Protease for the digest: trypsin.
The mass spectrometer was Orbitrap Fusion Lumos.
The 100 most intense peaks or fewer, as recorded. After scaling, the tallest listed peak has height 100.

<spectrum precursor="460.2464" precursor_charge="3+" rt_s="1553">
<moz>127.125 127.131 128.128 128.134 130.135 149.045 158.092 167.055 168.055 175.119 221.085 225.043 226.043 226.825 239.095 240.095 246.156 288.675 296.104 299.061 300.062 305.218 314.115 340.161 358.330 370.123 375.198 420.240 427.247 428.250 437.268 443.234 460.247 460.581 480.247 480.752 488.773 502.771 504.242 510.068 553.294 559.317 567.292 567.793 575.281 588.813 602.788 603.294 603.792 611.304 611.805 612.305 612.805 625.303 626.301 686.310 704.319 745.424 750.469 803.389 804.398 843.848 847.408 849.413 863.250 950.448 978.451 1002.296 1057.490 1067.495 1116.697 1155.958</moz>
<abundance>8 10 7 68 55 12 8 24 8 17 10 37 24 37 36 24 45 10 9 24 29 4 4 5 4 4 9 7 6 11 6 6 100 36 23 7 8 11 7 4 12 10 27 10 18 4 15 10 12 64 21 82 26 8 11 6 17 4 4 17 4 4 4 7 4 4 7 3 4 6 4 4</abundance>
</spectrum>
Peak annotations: 460.247: p^3+ | 128.134: reporter | 130.135: reporter | 246.156: y2 | 460.581: p^3+ iso1 | 567.292: b7^2+ | 480.247: y8^2+ | 575.281: y5 | 803.389: y7 | 175.119: y1 | 704.319: y6 | 502.771: b6^2+ | 127.131: reporter | 567.793: b7^2+ iso1 | 288.675: b2^2+ | 559.317: b2-NH3 | 375.198: y3 | 158.092: y1-NH3 | 127.125: reporter | 420.240: b1 | 128.128: reporter | 480.752: y8^2+ iso1 | 504.242: y4 | 686.310: y6-H2O | 804.398: y7 iso1
Candidates, best first:
  (tmtpro)-DRVEAEEAR, very strong
Mods: a TMTpro tag on the N-terminus
Chemical formula: C50[13C]7H96N16[15N]2O21
Theoretical neutral mass: 1377.7173 Da
Error: +0.1 ppm
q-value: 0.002
Observed mass: 1377.717 Da
Specificity: one end was not made by the enzyme
Order not fixed by the main ion series: none